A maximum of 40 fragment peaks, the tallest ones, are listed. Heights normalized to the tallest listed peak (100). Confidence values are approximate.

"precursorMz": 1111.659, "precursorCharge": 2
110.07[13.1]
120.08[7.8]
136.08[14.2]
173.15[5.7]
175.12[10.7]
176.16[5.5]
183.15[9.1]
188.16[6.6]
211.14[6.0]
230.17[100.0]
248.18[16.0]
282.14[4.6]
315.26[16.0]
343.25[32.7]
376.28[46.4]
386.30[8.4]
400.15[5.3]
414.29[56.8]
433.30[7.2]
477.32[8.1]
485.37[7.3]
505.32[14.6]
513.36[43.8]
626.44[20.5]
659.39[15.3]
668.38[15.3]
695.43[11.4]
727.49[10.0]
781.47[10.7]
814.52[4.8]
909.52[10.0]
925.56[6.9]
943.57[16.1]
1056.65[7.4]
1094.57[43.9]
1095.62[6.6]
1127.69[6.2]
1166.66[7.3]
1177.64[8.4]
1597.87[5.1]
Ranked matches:
- (tmt)-LAVLTSEIASVQLYEK(tmt) 99%
Chemical formula: C96[13C]8H174N20[15N]2O30
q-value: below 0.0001
Observed mass: 2221.303 Da
Residues whose order the peaks leave open: S10-V11
Peaks accounted for: y1 376.28 | y2 505.32 | y3 668.38 | y4 781.47 | y5 909.52 | y7 1095.62 | y8 1166.66 | b1 343.25 | b2 414.29 | b3 513.36 | b4 626.44 | b5 727.49 | b6 814.52 | b7 943.57 | b8 1056.65 | b9 1127.69 | b7-H2O 925.56 | a1 315.26 | a2 386.30 | a3 485.37 | imm(Y) 136.08 | intact tag 230.17

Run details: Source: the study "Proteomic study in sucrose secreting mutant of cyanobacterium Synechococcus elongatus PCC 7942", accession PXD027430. Sample: Synechococcus elongatus PCC 7942 = FACHB-805. Sample conditions: strain: PCC 7942. Proteolysis: trypsin. Spectra from Q Exactive HF.